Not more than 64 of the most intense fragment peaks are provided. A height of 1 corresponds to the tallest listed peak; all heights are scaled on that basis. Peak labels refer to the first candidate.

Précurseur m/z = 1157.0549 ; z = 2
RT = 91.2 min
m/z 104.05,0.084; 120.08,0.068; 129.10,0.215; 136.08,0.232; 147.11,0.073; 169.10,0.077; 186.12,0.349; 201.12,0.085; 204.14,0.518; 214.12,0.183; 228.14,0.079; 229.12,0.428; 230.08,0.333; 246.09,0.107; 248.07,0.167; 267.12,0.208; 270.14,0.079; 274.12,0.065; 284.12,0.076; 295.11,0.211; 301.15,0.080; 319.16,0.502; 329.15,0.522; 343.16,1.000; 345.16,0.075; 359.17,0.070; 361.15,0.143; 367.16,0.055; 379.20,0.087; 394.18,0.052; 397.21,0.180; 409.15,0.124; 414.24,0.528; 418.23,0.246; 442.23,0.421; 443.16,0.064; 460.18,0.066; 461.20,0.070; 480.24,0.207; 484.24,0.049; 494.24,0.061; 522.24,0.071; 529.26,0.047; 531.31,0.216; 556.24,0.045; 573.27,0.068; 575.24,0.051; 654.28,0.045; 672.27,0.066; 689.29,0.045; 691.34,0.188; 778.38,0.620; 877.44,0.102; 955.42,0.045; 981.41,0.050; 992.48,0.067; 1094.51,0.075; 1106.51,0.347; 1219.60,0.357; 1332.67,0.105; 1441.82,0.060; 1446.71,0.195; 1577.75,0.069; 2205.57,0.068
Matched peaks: 147.11 is y(1) +K; 691.34 is y(6); 778.38 is y(7) +S; 877.44 is y(8) +V; 992.48 is y(9) +D; 1106.51 is y(10) +N; 1219.60 is y(11) +I; 1332.67 is y(12) +I; 1446.71 is y(13) +N; 1577.75 is y(14) +M; 229.12 is b(2) +LD; 343.16 is b(3) +N; 442.23 is b(4) +V; 573.27 is b(5) +M; 981.41 is b(8) +YMN; 1094.51 is b(9) +I; 129.10 is y(1)-H2O; 556.24 is b(5)-NH3; 201.12 is a(2); 414.24 is a(4); 186.12 is int. NV-CO; 214.12 is int. NV; 228.14 is int. NI; 230.08 is int. DN; 246.09 is int. MN; 267.12 is int. MY-CO; 295.11 is int. MY; 345.16 is int. NVM; 359.17 is int. MNI; 394.18 is int. VMY; 409.15 is int. YMN; 460.18 is int. DNVM; 522.24 is int. YMNI; 104.05 is Imm-M; 136.08 is Imm-Y
Suggested sequence: LDNVMYMNIINDVSCLVDNK
Estimated probability: 0.99
Runners-up: none
Calculated monoisotopic mass: 2312.0851 Da | Precursor error: +4.4 ppm | Matched intensity: 65% | Bonds covered: 14 of 19 | Precursor neutral mass: 2312.095 Da

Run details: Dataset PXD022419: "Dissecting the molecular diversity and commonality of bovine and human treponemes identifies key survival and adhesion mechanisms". Sample conditions: material: cell pellet. Protein cleavage by trypsin. Instrument: Q Exactive.